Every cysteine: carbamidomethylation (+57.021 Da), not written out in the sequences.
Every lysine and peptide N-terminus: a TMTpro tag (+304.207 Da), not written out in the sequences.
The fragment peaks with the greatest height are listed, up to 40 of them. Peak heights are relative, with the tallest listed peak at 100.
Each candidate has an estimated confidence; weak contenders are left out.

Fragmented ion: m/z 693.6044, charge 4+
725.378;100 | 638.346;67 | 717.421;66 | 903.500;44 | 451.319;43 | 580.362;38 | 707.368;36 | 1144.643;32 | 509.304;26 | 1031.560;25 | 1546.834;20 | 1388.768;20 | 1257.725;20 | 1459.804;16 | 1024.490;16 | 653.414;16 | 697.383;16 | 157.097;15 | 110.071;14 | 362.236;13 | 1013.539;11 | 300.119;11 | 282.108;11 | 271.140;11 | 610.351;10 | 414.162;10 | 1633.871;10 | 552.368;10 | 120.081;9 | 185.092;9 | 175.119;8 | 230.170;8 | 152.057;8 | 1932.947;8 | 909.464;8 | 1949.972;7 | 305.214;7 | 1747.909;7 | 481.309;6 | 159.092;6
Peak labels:
110.071  Imm-H
120.081  Imm-F
157.097  int(SP-CO)
159.092  Imm-W
185.092  int(SP)
282.108  int(PSD-H2O)
300.119  int(PSD)
305.214  intact tag
362.236  b1
414.162  int(PSDN)
451.319  y1
481.309  a2
509.304  b2
580.362  y2
610.351  a3
638.346  b3
697.383  a4
707.368  b4-H2O
717.421  y3
725.378  b4
903.500  y4
909.464  b6
1013.539  y5-H2O
1024.490  b7
1031.560  y5
1144.643  y6
1257.725  y7
1388.768  y8
1459.804  y9
1546.834  y10
1633.871  y11
1747.909  y12
1932.947  y14-NH3
1949.972  y14
Likeliest peptide: GFESPSDNSSAMLLQWHEK
Estimated probability: 99%
Modified residues: only the fixed ones
Elemental formula: C110[13C]14H189N27[15N]4O38S
Calculated mass: 2770.3882 Da
Mass error: +0.1 ppm
Share of listed intensity explained: 93%
Backbone bonds with an ion: 18 of 18
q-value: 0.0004
Stretches of unproven order: none

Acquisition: Organism of origin: Rattus norvegicus. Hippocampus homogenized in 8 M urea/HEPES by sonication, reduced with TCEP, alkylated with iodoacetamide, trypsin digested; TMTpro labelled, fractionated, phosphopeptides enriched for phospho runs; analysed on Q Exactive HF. Conditions of this sample: material: hippocampus; time: young adult (8 weeks old at start); extract: phosphopeptide enrichment; tmt mix: ethanol gavage and water gavage rats; fraction: 10. Digestion of the proteins employed trypsin. The instrument was Q Exactive HF.